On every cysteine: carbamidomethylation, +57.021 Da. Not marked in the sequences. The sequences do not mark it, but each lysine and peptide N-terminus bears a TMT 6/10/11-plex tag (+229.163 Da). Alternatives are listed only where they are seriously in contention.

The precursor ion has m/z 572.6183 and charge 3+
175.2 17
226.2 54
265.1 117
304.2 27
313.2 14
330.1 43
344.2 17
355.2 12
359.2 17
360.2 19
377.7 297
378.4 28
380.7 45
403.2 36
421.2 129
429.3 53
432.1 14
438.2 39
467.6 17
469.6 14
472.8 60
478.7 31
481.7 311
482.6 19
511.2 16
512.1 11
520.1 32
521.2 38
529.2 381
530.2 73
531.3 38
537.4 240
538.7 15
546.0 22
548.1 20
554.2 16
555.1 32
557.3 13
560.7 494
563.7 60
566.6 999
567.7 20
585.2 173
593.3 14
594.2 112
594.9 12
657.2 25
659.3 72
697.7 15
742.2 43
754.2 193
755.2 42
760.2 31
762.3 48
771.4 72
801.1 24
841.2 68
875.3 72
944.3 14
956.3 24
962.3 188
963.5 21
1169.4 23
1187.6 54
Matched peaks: 566.6 (precursor-H2O+++), 529.2 (y4), 481.7 (b7++), 377.7 (y6++), 754.2 (y6), 962.3 (b7), 585.2 (b9-H2O++), 421.2 (y7++), 265.1 (y4++), 594.2 (b9++), 875.3 (b6), 659.3 (b4), 771.4 (b12++), 841.2 (y7), 1187.6 (b9), 429.3 (b6-H2O++), 762.3 (b12-H2O++), 742.2 (b5-H2O), 755.2 (y6 isotope), 438.2 (b6++), 478.7 (y8++), 760.2 (b5), 304.2 (y2), 657.2 (y5), 956.3 (y8), 1169.4 (b9-H2O), 963.5 (b7 isotope)
Possible identities:
#1 ETAQTDSPQPQER | 99%
Formula: C67[13C]4H115N20[15N]O28
Mass error: +0.3 ppm
Bonds covered: 8 of 12
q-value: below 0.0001
Source protein: Capping protein-inhibiting regulator of actin dynamics (Cracd, Q5PR69)
Location: 565-577
Organism: Mus musculus
Order not shown by the fragments: E1-Q4, P10-Q11

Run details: Source organism: Mus musculus. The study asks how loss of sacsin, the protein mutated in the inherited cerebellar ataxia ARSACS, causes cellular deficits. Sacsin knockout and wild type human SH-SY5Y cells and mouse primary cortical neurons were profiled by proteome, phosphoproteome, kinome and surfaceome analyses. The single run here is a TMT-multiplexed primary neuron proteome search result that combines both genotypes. Digestion was done with trypsin. The fragmentation method was CID. Fragment tolerance: 0.5 m/z.